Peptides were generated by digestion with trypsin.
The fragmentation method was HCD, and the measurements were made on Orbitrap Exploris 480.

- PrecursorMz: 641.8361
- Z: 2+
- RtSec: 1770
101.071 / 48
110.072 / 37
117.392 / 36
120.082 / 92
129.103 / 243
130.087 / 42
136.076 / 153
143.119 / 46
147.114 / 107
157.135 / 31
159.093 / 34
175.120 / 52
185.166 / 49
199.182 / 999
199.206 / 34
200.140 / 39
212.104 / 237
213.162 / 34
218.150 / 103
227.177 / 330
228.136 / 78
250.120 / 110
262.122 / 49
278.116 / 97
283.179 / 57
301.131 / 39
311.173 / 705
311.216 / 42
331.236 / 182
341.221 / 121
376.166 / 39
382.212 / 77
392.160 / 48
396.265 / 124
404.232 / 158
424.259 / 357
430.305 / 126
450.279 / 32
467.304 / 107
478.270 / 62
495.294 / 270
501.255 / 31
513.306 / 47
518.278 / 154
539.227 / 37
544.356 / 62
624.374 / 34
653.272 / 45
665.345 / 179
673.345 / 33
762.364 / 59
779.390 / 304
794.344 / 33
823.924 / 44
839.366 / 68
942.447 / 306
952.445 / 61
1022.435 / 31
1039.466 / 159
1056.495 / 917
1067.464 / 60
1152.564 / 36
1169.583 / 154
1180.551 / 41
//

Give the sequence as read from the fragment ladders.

The precursor m/z of 641.8361 at charge 2+ translates to a neutral mass of 1281.658 Da.

The y-ion series, read from the C-terminus, with a start of 19.018 (water plus a proton):
y1 147.114: +128.096 = K
y2 218.150: +71.036 = A
y3 404.232: +186.082 = W
y4 518.278: +114.046 = N
y5 665.345: +147.067 = F
y6 779.390: +114.045 = N
y7 942.447: +163.057 = Y
y8 1056.495: +114.048 = N
y9 1169.583: +113.088 = L/I
Intact peptide (MH+) less the final y ion: 113.08 = L/I

b ions, from the N-terminus, starting at a proton (1.007):
b2 227.177: +226.170 = perhaps L/I + L/I
b3 341.221: +114.044 = N

Answer: the peptide is IINYNFNWAK, with calculated mass 1281.651 Da. Telling L from I takes more than these masses.

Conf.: 99%
Peak identities: F immonium (120.082); y1-18 (129.103); y1-17 (130.087); Y immonium (136.076); y1 (147.114); W immonium (159.093); a2 (199.182); y2-18 (200.140); y2 (218.150); b2 (227.177); int(IN) (228.136); int(NY-28) (250.120); int(NF) (262.122); int(NY) (278.116); int(NW) (301.131); b3 (341.221); int(NFN) (376.166); int(NYN) (392.160); y3 (404.232); y4 (518.278); int(NYNF) (539.227); y5 (665.345); y6-17 (762.364); y6 (779.390); y7 (942.447); y8-17 (1039.466); y8 (1056.495); y9-17 (1152.564); y9 (1169.583)